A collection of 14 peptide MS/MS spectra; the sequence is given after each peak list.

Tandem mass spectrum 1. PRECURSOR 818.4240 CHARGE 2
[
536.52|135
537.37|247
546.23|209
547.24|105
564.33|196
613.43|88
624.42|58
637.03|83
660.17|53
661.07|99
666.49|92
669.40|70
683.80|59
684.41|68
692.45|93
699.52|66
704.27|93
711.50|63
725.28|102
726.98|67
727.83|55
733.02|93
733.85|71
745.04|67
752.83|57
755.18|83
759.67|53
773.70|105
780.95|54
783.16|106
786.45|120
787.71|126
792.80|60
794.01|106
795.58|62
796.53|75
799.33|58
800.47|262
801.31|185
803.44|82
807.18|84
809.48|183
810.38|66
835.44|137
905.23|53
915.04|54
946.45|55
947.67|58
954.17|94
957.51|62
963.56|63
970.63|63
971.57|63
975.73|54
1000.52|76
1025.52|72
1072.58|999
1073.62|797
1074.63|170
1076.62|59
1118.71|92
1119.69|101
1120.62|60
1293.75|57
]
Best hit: TLEGYPPLVFAGESR
Estimated confidence: fairly high
Matched intensity: 37%; Cleavages seen: 4 of 14; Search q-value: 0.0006; Neutral mass: 1634.833 Da
Interpreted peaks: 546.23 b(5)-H2O; 564.33 b(5); 661.07 b(6); 666.49 y(6); 711.50 y(13)^2+; 809.48 precursor-H2O^2+; 957.51 y(9)-H2O; 970.63 b(9); 1072.58 y(10); 1073.62 y(10) iso1

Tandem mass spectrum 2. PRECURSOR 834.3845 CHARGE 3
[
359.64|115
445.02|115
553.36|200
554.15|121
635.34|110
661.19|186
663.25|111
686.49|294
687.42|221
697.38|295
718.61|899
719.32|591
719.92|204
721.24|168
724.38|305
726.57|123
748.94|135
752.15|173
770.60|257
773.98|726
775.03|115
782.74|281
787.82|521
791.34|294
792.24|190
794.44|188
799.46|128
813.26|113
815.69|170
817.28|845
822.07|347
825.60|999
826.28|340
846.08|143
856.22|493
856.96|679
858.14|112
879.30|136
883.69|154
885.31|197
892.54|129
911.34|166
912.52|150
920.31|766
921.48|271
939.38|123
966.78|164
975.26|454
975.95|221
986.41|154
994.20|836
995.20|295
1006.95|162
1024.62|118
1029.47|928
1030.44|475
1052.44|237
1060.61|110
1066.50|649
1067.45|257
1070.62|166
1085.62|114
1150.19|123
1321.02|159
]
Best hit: DSEIAM[Oxidation]GAFQPAHTM[Oxidation]VTEPPSPR
Estimated confidence: high
Matched intensity: 37%; Cleavages seen: 9 of 22; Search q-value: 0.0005; Neutral mass: 2500.132 Da
Interpreted peaks: 445.02 b(4); 553.36 y(5); 663.25 b(6); 686.49 b(13)^2+ or y(19)^3+; 718.61 y(13)^2+; 724.38 y(20)^3+; 782.74 y(14)^2+; 791.34 b(8); 792.24 b(8) iso1; 856.22 y(15)^2+; 920.31 y(17)^2+ or b(9)-H2O; 975.26 b(18)^2+; 1029.47 y(9); 1030.44 y(9) iso1; 1066.50 b(10); 1067.45 b(10) iso1; 1085.62 y(20)^2+; 1150.19 y(21)^2+

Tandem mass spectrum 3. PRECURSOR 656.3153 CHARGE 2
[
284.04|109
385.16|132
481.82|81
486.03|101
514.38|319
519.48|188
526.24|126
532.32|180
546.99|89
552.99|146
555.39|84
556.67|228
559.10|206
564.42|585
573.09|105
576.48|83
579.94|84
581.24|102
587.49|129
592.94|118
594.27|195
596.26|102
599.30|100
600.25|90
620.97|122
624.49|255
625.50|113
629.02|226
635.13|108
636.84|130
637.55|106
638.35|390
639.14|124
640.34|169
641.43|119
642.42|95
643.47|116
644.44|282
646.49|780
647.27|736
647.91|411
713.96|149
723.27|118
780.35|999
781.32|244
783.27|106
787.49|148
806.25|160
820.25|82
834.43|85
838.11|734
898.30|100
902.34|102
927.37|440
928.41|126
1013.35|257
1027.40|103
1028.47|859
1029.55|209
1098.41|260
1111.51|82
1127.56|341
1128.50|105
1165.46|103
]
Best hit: AIVTFGEEC[Carbamidomethyl]SAK
Estimated confidence: high
Matched intensity: 37%; Cleavages seen: 8 of 11; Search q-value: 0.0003; Neutral mass: 1310.616 Da
Interpreted peaks: 385.16 b(4); 514.38 b(5)-H2O; 532.32 b(5); 564.42 y(10)^2+; 594.27 y(5); 620.97 y(11)^2+; 723.27 y(6); 780.35 y(7); 781.32 y(7) iso1; 927.37 y(8); 928.41 y(8) iso1; 1028.47 y(9); 1029.55 y(9) iso1; 1127.56 y(10); 1128.50 y(10) iso1; 1165.46 b(11)

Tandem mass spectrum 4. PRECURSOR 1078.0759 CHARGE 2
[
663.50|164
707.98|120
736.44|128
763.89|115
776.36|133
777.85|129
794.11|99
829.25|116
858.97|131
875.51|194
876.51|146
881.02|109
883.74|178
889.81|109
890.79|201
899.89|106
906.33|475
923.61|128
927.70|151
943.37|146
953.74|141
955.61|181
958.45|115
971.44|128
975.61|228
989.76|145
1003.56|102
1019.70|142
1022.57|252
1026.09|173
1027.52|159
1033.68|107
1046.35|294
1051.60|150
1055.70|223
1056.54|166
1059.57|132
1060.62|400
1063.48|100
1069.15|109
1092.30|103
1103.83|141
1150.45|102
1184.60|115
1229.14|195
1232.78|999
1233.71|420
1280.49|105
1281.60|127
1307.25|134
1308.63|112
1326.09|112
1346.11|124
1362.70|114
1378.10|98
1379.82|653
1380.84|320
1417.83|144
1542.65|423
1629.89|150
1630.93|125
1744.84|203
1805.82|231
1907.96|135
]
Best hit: LGIQNSYFPLFVSEQALTK
Estimated confidence: fairly high
Matched intensity: 40%; Cleavages seen: 7 of 18; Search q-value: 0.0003; Neutral mass: 2154.137 Da
Interpreted peaks: 776.36 y(7) or b(7); 875.51 y(8); 906.33 b(8)-NH3; 923.61 b(8); 1003.56 b(9)-NH3; 1022.57 y(9); 1069.15 precursor-H2O^2+; 1232.78 y(11); 1233.71 y(11) iso1; 1362.70 b(12)-NH3; 1379.82 y(12); 1380.84 y(12) iso1; 1542.65 y(13); 1629.89 y(14); 1630.93 y(14) iso1; 1907.96 b(17)

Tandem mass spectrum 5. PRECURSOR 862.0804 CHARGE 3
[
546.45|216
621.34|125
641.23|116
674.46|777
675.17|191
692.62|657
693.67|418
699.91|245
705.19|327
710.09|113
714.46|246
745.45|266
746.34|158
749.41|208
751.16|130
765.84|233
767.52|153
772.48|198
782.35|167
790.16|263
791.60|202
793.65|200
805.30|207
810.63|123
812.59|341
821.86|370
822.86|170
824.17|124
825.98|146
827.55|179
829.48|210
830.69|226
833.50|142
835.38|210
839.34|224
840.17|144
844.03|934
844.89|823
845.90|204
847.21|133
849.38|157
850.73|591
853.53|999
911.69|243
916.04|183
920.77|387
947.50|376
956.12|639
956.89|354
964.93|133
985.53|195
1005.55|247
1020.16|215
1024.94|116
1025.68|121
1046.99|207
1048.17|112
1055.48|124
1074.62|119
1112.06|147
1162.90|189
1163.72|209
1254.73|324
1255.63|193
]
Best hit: SPGHAYVEGDASSASYFLAGAAITGGK
Estimated confidence: fairly high
Matched intensity: 26%; Cleavages seen: 9 of 26; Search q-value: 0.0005; Neutral mass: 2583.219 Da
Interpreted peaks: 546.45 y(6); 674.46 y(8); 745.45 y(9); 746.34 y(9) iso1; 751.16 y(16)^2+; 844.03 y(18)^2+; 920.77 b(18)^2+; 956.12 b(19)^2+; 1005.55 y(11); 1020.16 b(21)^2+; 1055.48 b(22)^2+; 1112.06 b(23)^2+; 1162.90 b(24)^2+

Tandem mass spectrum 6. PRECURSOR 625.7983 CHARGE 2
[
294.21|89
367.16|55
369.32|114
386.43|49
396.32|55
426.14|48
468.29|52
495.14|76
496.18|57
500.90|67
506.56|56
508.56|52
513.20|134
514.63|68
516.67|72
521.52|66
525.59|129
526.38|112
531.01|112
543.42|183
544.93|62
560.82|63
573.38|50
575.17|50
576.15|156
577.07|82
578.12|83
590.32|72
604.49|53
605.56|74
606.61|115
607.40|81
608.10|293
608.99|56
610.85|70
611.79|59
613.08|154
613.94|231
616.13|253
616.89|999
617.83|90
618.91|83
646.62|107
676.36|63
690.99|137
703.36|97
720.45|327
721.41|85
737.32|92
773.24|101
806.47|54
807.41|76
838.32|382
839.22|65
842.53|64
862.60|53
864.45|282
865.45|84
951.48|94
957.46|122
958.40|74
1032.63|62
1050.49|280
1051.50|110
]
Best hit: AEGEGSPTLDFK
Estimated confidence: high
Matched intensity: 38%; Cleavages seen: 7 of 11; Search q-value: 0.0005; Neutral mass: 1249.582 Da
Interpreted peaks: 294.21 y(2); 426.14 b(5)-H2O; 513.20 b(6)-H2O; 590.32 y(11)^2+; 616.89 precursor-H2O^2+; 703.36 y(6)-NH3; 720.45 y(6); 721.41 y(6) iso1; 807.41 y(7); 842.53 b(9); 864.45 y(8); 865.45 y(8) iso1; 957.46 b(10); 958.40 b(10) iso1; 1050.49 y(10); 1051.50 y(10) iso1

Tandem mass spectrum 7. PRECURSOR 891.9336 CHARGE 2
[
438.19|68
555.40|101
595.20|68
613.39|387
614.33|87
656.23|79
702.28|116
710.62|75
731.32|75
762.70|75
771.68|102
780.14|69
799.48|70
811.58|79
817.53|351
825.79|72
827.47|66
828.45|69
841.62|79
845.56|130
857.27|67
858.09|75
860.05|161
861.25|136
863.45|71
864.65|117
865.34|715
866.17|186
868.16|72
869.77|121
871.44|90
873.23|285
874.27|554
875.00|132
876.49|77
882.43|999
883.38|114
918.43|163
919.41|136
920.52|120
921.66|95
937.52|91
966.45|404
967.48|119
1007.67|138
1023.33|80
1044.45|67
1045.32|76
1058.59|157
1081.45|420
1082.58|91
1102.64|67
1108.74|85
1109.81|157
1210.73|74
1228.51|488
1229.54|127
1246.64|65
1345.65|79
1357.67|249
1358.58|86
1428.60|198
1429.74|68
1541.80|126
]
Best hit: LQLAEFDTPSGSVGM[Oxidation]SK
Estimated confidence: high
Matched intensity: 42%; Cleavages seen: 10 of 16; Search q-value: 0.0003; Neutral mass: 1781.853 Da
Interpreted peaks: 438.19 y(4); 555.40 b(5); 702.28 b(6); 771.68 y(15)^2+; 799.48 b(7)-H2O; 817.53 b(7); 865.34 y(9); 866.17 y(9) iso1; 918.43 b(8); 966.45 y(10); 967.48 y(10) iso1; 1081.45 y(11); 1082.58 y(11) iso1; 1102.64 b(10); 1228.51 y(12); 1246.64 b(12); 1345.65 b(13); 1357.67 y(13); 1358.58 y(13) iso1; 1428.60 y(14); 1429.74 y(14) iso1; 1541.80 y(15)

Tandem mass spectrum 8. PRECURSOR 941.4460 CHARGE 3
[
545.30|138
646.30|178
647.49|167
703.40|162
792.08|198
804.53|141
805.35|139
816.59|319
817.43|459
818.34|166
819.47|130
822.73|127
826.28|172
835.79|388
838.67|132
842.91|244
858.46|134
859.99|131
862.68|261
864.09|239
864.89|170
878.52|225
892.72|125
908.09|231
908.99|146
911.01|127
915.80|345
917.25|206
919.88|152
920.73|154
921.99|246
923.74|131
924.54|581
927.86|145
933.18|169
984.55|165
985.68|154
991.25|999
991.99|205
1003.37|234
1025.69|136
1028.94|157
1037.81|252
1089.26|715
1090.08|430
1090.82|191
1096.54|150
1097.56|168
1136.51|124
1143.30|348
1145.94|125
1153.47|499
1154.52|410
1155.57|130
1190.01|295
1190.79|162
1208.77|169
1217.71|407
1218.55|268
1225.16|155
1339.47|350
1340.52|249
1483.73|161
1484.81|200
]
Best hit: DGSWSLPLKPETTAWGYDDGTGVGNAK
Estimated confidence: fairly high
Matched intensity: 33%; Cleavages seen: 9 of 26; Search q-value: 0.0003; Neutral mass: 2821.316 Da
Interpreted peaks: 545.30 y(6); 646.30 y(7) or b(6); 703.40 y(8); 835.79 b(15)^2+; 864.09 b(16)^2+; 919.88 y(18)^2+; 984.55 b(9); 1003.37 b(18)^2+; 1089.26 y(21)^2+ or b(20)^2+; 1096.54 y(11); 1136.51 y(12)-NH3 or y(22)-H2O^2+; 1145.94 y(22)^2+; 1153.47 y(12); 1154.52 y(12) iso1; 1208.77 b(23)-H2O^2+; 1217.71 b(23)^2+; 1339.47 y(13); 1340.52 y(13) iso1; 1483.73 b(14)

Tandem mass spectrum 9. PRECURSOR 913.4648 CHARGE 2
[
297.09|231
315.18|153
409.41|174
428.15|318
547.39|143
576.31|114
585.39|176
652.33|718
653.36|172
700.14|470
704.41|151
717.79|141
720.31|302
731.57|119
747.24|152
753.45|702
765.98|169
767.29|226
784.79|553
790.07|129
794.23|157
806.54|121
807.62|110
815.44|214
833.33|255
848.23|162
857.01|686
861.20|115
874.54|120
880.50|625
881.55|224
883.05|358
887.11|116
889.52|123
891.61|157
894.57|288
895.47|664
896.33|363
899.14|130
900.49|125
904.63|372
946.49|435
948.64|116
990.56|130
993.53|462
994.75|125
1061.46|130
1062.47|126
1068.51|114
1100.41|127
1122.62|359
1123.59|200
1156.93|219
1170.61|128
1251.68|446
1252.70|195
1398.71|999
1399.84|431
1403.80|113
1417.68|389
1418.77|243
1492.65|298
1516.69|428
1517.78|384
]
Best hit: [Acetyl]-AGSGIFEEILDKDVYK
Estimated confidence: high
Matched intensity: 59%; Cleavages seen: 12 of 15; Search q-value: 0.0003; Neutral mass: 1824.915 Da
Interpreted peaks: 297.09 b(4)-H2O; 315.18 b(4); 428.15 b(5); 652.33 y(5); 653.36 y(5) iso1; 700.14 y(11)^2+; 704.41 b(7); 767.29 y(6); 784.79 y(13)^2+; 815.44 b(8)-H2O; 833.33 b(8); 857.01 y(15)^2+; 880.50 y(7); 881.55 y(7) iso1; 904.63 precursor-H2O^2+; 946.49 b(9); 993.53 y(8); 1122.62 y(9); 1123.59 y(9) iso1; 1251.68 y(10); 1252.70 y(10) iso1; 1398.71 y(11); 1399.84 y(11) iso1; 1417.68 b(13); 1418.77 b(13) iso1; 1516.69 b(14); 1517.78 b(14) iso1

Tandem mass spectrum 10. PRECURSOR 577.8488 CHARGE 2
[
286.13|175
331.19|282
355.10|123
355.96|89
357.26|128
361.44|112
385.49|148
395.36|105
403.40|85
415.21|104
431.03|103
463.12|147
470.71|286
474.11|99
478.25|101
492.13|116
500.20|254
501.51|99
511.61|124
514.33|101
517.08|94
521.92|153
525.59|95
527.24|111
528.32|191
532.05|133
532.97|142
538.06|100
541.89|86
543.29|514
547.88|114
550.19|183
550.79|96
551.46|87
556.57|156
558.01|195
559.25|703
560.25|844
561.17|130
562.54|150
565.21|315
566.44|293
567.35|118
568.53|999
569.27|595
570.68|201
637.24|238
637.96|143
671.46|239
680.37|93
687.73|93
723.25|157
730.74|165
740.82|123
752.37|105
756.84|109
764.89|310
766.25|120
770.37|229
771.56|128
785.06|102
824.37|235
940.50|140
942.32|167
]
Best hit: TLAVVKPDGVR
Estimated confidence: high
Matched intensity: 28%; Cleavages seen: 6 of 10; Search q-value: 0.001; Neutral mass: 1153.683 Da
Interpreted peaks: 286.13 b(3); 331.19 y(3); 357.26 a(4); 470.71 y(9)^2+; 543.29 y(5); 568.53 precursor-H2O^2+; 671.46 y(6); 752.37 y(7)-H2O; 770.37 y(7); 771.56 y(7) iso1; 824.37 b(8); 940.50 y(9)

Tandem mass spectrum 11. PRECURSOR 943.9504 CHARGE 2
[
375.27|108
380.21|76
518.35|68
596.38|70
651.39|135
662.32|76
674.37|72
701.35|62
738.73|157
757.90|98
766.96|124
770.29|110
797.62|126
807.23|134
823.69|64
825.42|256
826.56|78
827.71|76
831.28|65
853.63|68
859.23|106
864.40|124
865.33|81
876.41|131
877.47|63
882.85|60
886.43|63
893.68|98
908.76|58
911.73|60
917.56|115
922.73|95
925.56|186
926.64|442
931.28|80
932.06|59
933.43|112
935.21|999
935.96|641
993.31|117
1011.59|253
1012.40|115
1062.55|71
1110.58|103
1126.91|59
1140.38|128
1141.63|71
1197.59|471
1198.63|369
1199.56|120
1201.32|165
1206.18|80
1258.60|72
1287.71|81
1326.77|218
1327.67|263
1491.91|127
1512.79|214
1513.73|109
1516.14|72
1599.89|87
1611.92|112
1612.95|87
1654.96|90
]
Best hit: QFVWEGEADSSSYIIR
Estimated confidence: high
Matched intensity: 47%; Cleavages seen: 9 of 15; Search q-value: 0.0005; Neutral mass: 1885.886 Da
Interpreted peaks: 375.27 b(3); 651.39 y(5); 662.32 a(5); 797.62 y(14)-H2O^2+; 825.42 y(7); 826.56 y(7) iso1; 859.23 b(7)-NH3; 876.41 b(7); 877.47 b(7) iso1; 935.21 precursor-H2O^2+; 1011.59 y(9); 1012.40 y(9) iso1; 1062.55 b(9); 1140.38 y(10); 1197.59 y(11); 1198.63 y(11) iso1; 1326.77 y(12); 1512.79 y(13); 1513.73 y(13) iso1; 1599.89 b(14); 1611.92 y(14); 1612.95 y(14) iso1

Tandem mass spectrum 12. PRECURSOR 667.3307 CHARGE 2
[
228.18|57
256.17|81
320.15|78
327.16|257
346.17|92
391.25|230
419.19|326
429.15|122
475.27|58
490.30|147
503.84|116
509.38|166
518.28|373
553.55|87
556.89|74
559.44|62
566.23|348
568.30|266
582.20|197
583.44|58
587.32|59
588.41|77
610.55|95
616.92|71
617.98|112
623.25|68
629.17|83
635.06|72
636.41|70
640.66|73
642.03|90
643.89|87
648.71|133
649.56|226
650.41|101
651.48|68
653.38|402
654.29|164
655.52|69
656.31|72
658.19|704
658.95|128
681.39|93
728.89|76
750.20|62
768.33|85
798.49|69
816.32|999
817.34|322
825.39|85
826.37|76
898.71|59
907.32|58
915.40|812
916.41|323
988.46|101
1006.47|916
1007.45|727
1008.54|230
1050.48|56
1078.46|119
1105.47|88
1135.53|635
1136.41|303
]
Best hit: VVGYVYSGYGNR
Estimated confidence: high
Matched intensity: 61%; Cleavages seen: 9 of 11; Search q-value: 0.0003; Neutral mass: 1332.647 Da
Interpreted peaks: 228.18 a(3); 256.17 b(3); 327.16 y(6)^2+; 346.17 y(3); 391.25 a(4); 419.19 b(4); 490.30 a(5); 509.38 y(4); 518.28 b(5); 566.23 y(5); 568.30 y(10)^2+; 617.98 y(11)^2+; 653.38 y(6); 654.29 y(6) iso1; 658.19 precursor-H2O^2+; 681.39 b(6); 768.33 b(7); 816.32 y(7); 817.34 y(7) iso1; 825.39 b(8); 915.40 y(8); 916.41 y(8) iso1; 988.46 b(9); 1078.46 y(9); 1135.53 y(10); 1136.41 y(10) iso1

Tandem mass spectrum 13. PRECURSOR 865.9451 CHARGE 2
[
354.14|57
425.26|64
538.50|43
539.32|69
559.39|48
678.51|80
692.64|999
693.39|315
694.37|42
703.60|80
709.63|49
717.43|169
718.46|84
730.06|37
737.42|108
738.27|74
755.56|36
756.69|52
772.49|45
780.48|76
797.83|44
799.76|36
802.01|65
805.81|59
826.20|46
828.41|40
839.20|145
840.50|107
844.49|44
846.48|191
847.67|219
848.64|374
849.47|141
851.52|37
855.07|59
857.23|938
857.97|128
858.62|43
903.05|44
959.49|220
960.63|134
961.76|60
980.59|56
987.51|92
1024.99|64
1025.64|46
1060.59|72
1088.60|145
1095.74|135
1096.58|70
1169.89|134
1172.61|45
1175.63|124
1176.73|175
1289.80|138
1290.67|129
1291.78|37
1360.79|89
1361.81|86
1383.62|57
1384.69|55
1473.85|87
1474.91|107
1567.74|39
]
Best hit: QELANSEIEGTIDALK
Estimated confidence: high
Matched intensity: 42%; Cleavages seen: 10 of 15; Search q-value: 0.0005; Neutral mass: 1729.876 Da
Interpreted peaks: 354.14 b(3)-NH3; 425.26 b(4)-NH3; 539.32 b(5)-NH3; 559.39 y(5); 717.43 y(7); 718.46 y(7) iso1; 737.42 y(14)^2+; 772.49 b(7); 802.01 y(15)^2+; 828.41 y(8)-H2O; 846.48 y(8); 857.23 precursor-H2O^2+; 959.49 y(9); 960.63 y(9) iso1; 1088.60 y(10); 1172.61 b(11); 1175.63 y(11); 1289.80 y(12); 1290.67 y(12) iso1; 1360.79 y(13); 1361.81 y(13) iso1; 1383.62 b(13)-NH3; 1384.69 b(13)-NH3 iso1; 1473.85 y(14); 1567.74 b(15)-NH3

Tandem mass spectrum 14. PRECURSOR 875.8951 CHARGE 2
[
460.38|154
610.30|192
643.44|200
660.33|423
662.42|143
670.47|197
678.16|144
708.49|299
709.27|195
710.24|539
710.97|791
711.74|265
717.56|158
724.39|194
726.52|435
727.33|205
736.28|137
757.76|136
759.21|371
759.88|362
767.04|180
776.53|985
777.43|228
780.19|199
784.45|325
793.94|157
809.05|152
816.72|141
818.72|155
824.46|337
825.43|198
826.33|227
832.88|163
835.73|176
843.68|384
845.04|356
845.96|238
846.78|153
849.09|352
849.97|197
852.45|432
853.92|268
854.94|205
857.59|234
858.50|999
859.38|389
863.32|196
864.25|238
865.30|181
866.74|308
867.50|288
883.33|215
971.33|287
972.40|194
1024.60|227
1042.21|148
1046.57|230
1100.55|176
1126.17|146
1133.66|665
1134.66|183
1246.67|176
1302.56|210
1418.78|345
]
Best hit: YGLDTTEFSYNPESK
Estimated confidence: fairly high
Matched intensity: 12%; Cleavages seen: 5 of 14; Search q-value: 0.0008; Neutral mass: 1749.776 Da
Interpreted peaks: 460.38 y(4); 780.19 b(7); 824.46 y(7); 825.43 y(7) iso1; 866.74 precursor-H2O^2+; 971.33 y(8); 972.40 y(8) iso1; 1100.55 y(9); 1302.56 y(11)

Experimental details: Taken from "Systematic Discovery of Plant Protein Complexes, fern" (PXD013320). The sample comes from Ceratopteris richardii. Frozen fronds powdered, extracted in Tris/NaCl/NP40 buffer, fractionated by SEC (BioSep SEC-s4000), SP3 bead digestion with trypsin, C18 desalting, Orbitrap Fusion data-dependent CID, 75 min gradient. The protein sample was treated with trypsin for digestion. The instrument used was Orbitrap Fusion. Fragment masses are of low resolution, good to about 0.5 m/z.